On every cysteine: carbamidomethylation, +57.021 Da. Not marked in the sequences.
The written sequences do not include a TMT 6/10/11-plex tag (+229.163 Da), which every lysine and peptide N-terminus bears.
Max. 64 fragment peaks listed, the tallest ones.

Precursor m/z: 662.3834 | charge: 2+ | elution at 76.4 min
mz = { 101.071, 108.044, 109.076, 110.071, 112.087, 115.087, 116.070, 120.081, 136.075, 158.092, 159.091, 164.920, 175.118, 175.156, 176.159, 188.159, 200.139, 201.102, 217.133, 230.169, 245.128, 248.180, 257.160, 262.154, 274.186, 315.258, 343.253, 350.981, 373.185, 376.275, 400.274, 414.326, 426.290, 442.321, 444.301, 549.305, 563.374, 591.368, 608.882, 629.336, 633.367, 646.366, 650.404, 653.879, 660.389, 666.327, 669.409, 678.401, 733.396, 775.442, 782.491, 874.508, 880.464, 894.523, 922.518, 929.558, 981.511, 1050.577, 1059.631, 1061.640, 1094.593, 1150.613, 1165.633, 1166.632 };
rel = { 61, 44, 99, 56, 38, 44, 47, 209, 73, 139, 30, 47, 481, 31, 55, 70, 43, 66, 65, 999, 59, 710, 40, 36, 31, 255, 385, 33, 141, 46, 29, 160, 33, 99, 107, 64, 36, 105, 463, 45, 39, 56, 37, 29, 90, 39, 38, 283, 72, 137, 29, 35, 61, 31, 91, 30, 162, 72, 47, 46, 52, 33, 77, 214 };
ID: LTFSPFQVR
Match probability: 99%
Mods: only the fixed ones | Molecular formula: C60[13C]4H99N14[15N]O15 | Precursor error: -2.0 ppm | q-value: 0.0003 | From protein: Alpha-mannosidase 2C1 (Man2c1, Q91W89) | Protein's organism: Mus musculus | Observed mass: 1322.752 Da | Residues the ladder does not order: P5-F6
Annotation:
175.118 → y1 +R
274.186 → y2 +V
646.366 → y5 +PFQ
733.396 → y6 +S
880.464 → y7 +F
981.511 → y8 +T
343.253 → b1 +L
444.301 → b2 +T
591.368 → b3 +F
678.401 → b4 +S
922.518 → b6 +PF
1050.577 → b7 +Q
158.092 → y1-NH3
257.160 → y2-NH3
629.336 → y5-NH3
426.290 → b2-H2O
660.389 → b4-H2O
315.258 → a1
563.374 → a3
650.404 → a4
894.523 → a6
217.133 → int(PF-CO)
245.128 → int(PF)
373.185 → int(PFQ)
101.071 → Q immonium
112.087 → R-NH3 immonium
120.081 → F immonium
230.169 → cleaved tag

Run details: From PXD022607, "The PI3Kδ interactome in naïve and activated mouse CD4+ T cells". The specimen is from Mus musculus. The sample: material: CD4+ T cell blasts; extract: streptavidin affinity purification; mixed: p110δ-AviTag vs control pull-down, unstimulated vs TCR-stimulated. The protease here was trypsin. Run on Q Exactive Plus, fragmented with HCD.